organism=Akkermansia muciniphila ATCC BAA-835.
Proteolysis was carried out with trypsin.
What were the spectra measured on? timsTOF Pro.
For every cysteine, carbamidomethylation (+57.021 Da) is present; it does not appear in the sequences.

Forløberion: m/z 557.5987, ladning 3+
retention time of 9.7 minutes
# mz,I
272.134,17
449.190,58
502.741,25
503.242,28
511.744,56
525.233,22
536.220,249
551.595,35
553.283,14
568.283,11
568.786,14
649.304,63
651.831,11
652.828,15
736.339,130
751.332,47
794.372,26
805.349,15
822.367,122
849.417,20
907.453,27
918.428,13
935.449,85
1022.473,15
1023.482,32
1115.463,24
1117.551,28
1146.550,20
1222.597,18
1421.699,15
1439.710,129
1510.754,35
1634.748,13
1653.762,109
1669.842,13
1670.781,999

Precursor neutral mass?
A neutral mass of 1669.774 Da follows from (m/z − 1.00728) × 3.

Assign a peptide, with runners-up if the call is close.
{"CAHRPEALSISCGGR": "very high, 99%"}

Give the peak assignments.
mz,ion
272.134,y3-NH3
449.190,y4
502.741,b9-H2O^2
503.242,b9-H2O^2 isotope
511.744,b9^2
525.233,b4
536.220,y5
551.595,precursor-H2O^3
568.283,b10^2
568.786,b10^2 isotope
649.304,y6
651.831,y12^2
736.339,y7
751.332,b6
794.372,a7
805.349,b7-NH3
822.367,b7
849.417,y8
907.453,a8
918.428,b8-NH3
935.449,b8
1022.473,b9
1117.551,b10-H2O
1146.550,y11
1222.597,b11
1421.699,y13-H2O
1439.710,y13
1510.754,y14
1670.781,precursor